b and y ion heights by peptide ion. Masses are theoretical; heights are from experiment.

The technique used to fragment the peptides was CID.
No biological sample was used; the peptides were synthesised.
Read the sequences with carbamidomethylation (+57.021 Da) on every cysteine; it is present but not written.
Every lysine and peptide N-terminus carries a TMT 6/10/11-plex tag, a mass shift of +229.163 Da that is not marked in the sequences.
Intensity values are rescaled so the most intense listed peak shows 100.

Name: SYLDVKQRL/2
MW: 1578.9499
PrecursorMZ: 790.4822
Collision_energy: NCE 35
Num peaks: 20
317.202 6 b1
416.262 3 y3
436.798 18 y5^2
480.266 8 b2
494.311 2 y6^2
550.853 1 y7^2
582.855 3 b6^2
593.350 9 b3
632.385 5 y8^2
646.884 4 b7^2
708.377 100 b4
724.935 44 b8^2
773.519 21 y4
807.445 4 b5
872.588 88 y5
987.615 13 y6
1100.699 7 y7
1164.703 4 b6
1263.762 8 y8
1292.761 3 b7

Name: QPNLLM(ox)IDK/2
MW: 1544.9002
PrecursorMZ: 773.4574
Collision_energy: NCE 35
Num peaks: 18
358.229 88 b1
376.276 100 y1
455.282 1 b2
489.299 2 y6^2
491.303 14 y2
569.324 8 b3
594.847 23 y8^2
604.387 17 y3
682.409 19 b4
751.422 15 y4
795.493 19 b5
864.506 10 y5
942.528 6 b6
977.590 3 y6
1055.612 6 b7
1091.633 2 y7
1170.639 57 b8
1188.686 74 y8

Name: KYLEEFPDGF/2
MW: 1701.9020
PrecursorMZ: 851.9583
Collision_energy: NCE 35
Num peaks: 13
435.187 12 y4
561.334 31 b5^2
582.256 7 y5
587.428 4 b1
634.868 41 b6^2
683.395 4 b7^2
740.908 100 b8^2
750.491 2 b2
769.419 31 b9^2
863.576 3 b3
992.618 6 b4
1121.661 13 b5
1268.729 27 b6

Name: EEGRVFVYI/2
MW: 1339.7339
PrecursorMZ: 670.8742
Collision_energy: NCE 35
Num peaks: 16
295.165 12 y2
351.193 15 b4^2
359.213 12 b1
400.727 2 b5^2
474.261 24 b6^2
488.255 24 b2
523.795 54 b7^2
545.277 2 b3
605.327 100 b8^2
640.370 5 y5
701.378 2 b4
853.493 27 y7
947.515 5 b6
982.536 15 y8
1046.583 12 b7
1209.646 2 b8

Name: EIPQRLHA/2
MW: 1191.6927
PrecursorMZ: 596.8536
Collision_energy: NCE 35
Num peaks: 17
227.114 7 y2
248.653 1 y4^2
340.198 4 y3
359.213 44 b1
361.209 2 y6^2
427.258 32 b5^2
472.297 44 b2
483.800 12 b6^2
496.299 11 y4
552.330 100 b7^2
569.350 11 b3
624.358 2 y5
697.408 6 b4
721.410 67 y6
834.494 32 y7
853.509 5 b5
966.593 4 b6